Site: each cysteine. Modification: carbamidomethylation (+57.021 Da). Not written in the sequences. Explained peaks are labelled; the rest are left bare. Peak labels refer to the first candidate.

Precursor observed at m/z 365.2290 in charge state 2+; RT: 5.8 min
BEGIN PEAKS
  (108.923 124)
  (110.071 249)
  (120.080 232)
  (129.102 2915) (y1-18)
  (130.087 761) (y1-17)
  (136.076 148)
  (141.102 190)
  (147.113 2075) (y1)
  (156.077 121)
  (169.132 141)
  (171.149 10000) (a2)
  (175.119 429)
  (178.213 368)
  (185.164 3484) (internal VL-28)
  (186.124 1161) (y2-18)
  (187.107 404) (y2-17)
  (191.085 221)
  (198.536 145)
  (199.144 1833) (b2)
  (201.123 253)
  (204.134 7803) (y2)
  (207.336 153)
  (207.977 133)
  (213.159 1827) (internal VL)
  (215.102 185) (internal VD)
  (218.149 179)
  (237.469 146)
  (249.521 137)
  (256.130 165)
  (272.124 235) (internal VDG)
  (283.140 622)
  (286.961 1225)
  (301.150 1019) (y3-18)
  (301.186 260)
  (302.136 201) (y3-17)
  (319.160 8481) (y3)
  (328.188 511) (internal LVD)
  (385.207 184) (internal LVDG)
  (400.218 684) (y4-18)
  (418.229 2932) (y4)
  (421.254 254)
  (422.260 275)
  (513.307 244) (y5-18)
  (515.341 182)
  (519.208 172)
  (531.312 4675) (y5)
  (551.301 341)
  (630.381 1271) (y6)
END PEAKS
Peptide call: VVLVDGK
Confidence in the match: 0.99
Modifications: none; Molecular formula: C33H60N8O10; Precursor mass error: +0.3 ppm; Explained intensity: 89%; Observed mass: 728.443 Da; Stretches of unproven order: none

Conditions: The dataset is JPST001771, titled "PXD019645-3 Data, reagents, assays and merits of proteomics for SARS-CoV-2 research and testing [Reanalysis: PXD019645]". Conditions of this sample: material: cells. Digestion was done with trypsin. Recorded on Orbitrap Fusion Lumos.